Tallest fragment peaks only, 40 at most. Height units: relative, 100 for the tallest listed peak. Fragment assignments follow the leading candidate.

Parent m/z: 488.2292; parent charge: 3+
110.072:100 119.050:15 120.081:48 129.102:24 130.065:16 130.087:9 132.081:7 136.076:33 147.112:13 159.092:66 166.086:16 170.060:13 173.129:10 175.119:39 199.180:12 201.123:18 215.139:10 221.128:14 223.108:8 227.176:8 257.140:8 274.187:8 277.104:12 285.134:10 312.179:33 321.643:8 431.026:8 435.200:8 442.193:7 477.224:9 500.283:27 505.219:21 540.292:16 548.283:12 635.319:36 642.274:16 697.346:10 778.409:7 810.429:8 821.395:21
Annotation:
175.119,y1
435.200,y3
548.283,y4
635.319,y5
821.395,y6
285.134,b2
505.219,b4
642.274,b5
321.643,b5²⁺
257.140,a2
477.224,a4
173.129,int. SL-CO
201.123,int. SL
110.072,imm. H
120.081,imm. F
136.076,imm. Y
159.092,imm. W
Ranked matches:
1) HFGYHWSLMER (high)
Mods: none | Formula: C68H91N19O16S | Matched intensity: 60% | Bonds covered: 7 of 10 | Source protein: NADH dehydrogenase [ubiquinone] 1 alpha subcomplex subunit 1 (NDUFA1, O15239) | Residues: 40-50 | Observed mass: 1461.666 Da

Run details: The material is from Homo sapiens. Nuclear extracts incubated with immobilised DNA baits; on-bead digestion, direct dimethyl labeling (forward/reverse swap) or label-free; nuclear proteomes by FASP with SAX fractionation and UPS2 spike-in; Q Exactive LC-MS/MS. Fragmentation: HCD.